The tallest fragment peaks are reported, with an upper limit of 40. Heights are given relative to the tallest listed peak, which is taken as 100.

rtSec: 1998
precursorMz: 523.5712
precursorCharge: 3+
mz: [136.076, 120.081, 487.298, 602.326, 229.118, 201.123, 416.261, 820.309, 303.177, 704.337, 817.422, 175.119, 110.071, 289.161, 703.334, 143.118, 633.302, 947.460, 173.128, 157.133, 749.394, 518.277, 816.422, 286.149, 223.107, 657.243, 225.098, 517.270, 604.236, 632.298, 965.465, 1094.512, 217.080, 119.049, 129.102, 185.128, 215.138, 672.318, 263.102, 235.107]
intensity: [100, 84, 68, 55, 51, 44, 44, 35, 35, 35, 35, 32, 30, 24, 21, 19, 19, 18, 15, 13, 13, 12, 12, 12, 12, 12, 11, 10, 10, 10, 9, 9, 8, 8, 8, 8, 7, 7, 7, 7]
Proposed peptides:
1. YSSHETDFDALQR: 99%
Molecular formula: C67H97N19O25 | Precursor mass error: +0.9 ppm | Cleavages seen: 8 of 12 | Order not shown by the fragments: Y1-H4, T6-D7
Fragment matches: 175.119 = y1, 303.177 = y2, 416.261 = y3, 487.298 = y4, 602.326 = y5, 749.394 = y6, 965.465 = y8, 1094.512 = y9, 604.236 = b5, 820.309 = b7, 286.149 = y2-NH3, 947.460 = y8-H2O, 223.107 = a2, 157.133 = int AL-CO, 185.128 = int AL, 217.080 = int TD, 225.098 = int SH, 235.107 = int DF-CO, 263.102 = int DF, 110.071 = imm(H), 120.081 = imm(F), 136.076 = imm(Y)
Looks chimeric with: VEIADIDNR (2+), giving 229.118 = b2, 289.161 = y2, 517.270 = y4, 632.298 = y5, 703.334 = y6, 816.422 = y7

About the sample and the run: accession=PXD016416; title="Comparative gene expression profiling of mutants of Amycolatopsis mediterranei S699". Sample organism: Amycolatopsis mediterranei S699. Sample details: material: cells. Cleavage enzyme: trypsin. Acquisition instrument: Q Exactive.